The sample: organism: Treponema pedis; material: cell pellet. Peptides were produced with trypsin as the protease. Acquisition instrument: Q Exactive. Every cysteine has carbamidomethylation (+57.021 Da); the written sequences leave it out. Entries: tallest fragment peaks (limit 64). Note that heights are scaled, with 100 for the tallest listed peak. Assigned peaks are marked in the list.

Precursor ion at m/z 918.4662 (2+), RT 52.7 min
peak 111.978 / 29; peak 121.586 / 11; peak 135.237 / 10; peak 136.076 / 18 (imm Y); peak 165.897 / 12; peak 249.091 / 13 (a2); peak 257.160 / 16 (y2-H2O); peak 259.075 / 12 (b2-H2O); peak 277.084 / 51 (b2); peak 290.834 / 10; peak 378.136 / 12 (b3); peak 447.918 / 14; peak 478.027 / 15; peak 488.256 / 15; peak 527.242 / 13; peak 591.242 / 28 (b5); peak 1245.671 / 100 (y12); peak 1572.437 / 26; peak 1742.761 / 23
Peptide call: M[Oxidation]ETNVPGIYGVGDVIQK
Match confidence: 0.60
Other possibilities: anything else, probability 0.40